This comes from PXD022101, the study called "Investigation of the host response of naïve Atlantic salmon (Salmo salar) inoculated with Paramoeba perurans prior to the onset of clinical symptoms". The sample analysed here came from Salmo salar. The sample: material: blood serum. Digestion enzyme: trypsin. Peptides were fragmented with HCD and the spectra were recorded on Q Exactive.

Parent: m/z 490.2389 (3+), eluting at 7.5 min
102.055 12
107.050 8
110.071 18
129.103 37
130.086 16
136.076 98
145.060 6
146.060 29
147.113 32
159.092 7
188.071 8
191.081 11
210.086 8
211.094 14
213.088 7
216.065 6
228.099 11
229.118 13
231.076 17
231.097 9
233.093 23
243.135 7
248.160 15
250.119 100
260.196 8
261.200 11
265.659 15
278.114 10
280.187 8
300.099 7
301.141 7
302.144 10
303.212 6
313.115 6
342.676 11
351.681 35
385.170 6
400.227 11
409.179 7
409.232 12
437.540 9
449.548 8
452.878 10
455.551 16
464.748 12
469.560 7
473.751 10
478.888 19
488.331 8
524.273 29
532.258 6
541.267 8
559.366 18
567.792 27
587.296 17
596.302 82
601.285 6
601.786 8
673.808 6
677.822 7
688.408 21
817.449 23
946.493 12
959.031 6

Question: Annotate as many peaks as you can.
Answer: 250.119 is a2, 136.076 is imm Y, 596.302 is y10^2, 129.103 is y1-H2O, 147.113 is y1, 524.273 is y8^2, 567.792 is y9^2, 817.449 is y6, 688.408 is y5, 559.366 is y4, 587.296 is y10-H2O^2, 130.086 is y1-NH3, 102.055 is imm E, 946.493 is y7, 409.232 is y6^2, 464.748 is y7-H2O^2, 400.227 is y6-H2O^2, 473.751 is y7^2, 278.114 is b2, 231.097 is int. TE, 280.187 is y4^2, 488.331 is y3, 213.088 is int. TE-H2O, 303.212 is y2, 145.060 is int. GS

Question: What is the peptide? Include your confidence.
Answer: NYGSTEEEAK[+57.0215]RK, probability 0.90

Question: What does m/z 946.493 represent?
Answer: For m/z 946.493, the assignment is y7: the last 7 residues (EEEAKRK), charge 1+.

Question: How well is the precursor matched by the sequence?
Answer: Expected m/z 490.2391; deviation -0.4 ppm.